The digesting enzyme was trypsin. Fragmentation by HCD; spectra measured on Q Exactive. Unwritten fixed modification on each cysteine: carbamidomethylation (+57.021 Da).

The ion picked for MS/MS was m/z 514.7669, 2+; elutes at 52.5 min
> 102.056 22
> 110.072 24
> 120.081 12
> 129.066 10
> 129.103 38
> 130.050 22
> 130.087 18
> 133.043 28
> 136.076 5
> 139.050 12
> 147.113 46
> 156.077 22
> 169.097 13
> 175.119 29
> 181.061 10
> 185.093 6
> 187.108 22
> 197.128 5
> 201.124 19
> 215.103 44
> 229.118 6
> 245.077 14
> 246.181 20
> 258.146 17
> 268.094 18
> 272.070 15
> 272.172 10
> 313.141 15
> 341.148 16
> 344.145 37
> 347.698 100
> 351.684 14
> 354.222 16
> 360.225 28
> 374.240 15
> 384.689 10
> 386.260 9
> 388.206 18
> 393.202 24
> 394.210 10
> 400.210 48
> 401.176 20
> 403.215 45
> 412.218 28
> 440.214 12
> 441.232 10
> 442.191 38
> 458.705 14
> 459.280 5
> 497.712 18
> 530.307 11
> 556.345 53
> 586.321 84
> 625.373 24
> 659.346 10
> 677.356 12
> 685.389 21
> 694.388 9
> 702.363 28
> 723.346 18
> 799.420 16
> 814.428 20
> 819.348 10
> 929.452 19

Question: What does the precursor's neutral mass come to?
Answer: The neutral mass is 1027.519 Da, from (m/z − 1.00728) × 2.

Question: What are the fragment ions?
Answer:
147.113 → y1 +K
246.181 → y2 +V
374.240 → y4 +GA
586.321 → y6 +PD
685.389 → y7 +V
814.428 → y8 +E
929.452 → y9 +D
215.103 → b2 +VD
344.145 → b3 +E
129.103 → y1-H2O
130.087 → y1-NH3
187.108 → a2
341.148 → PDGA internal
440.214 → PDGAV internal
102.056 → E immonium

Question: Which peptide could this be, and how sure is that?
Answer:
1. VDEVPDGAVK (near certain, 99%)

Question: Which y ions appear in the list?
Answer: y1, y2, y4, y6, y7, y8 and y9.